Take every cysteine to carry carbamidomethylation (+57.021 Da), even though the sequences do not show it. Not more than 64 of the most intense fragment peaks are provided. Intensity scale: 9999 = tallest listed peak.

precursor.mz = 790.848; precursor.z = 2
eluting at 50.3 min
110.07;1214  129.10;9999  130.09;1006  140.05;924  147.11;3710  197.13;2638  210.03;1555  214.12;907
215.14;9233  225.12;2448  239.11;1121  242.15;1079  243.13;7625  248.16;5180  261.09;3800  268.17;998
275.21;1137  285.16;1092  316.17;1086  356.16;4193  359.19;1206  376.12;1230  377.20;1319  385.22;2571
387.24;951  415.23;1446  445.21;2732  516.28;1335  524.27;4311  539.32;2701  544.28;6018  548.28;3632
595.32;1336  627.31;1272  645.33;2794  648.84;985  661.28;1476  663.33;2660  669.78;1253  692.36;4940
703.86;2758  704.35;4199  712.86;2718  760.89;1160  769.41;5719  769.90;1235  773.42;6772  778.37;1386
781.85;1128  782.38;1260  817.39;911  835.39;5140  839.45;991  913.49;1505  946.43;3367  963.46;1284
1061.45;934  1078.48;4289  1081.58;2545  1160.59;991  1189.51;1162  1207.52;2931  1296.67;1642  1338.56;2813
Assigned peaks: 147.11: y1, 248.16: y2, 385.22: y3, 548.28: y4, 778.37: y6, 835.39: y7, 963.46: y8, 1078.48: y9, 1207.52: y10, 1338.56: y11, 669.78: y11++, 243.13: b2, 129.10: y1-H2O, 130.09: y1-NH3, 817.39: y7-H2O, 946.43: y8-NH3, 1061.45: y9-NH3, 1189.51: y10-H2O, 661.28: y11-NH3++, 225.12: b2-H2O, 356.16: b3-H2O, 215.14: a2, 781.85: prec-H2O++, 239.11: internal-HT, 261.09: internal-ME, 376.12: internal-MED, 110.07: immonium H
Leading candidate: ELMEDQGTEYHTK
Match probability: 99%
Elemental formula: C66H101N17O26S | Monoisotopic mass: 1579.6824 Da | Intensity explained: 51% | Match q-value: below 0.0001 | Protein: Enoyl-CoA hydratase domain-containing protein 3, mitochondrial (NEMVEDRAFT_v1g174800, A7SVJ4) | Position in protein: 99-111 | Organism: Nematostella vectensis | Order not fixed by the main ion series: E1-L2, T8-E9

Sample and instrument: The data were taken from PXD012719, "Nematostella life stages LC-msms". The origin of the sample is Nematostella vectensis. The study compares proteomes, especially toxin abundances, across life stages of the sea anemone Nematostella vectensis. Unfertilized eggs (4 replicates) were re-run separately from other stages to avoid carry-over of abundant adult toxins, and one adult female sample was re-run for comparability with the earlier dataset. Peptides were produced with trypsin as the protease. The fragmentation method was HCD, and the measurements were made on Q Exactive.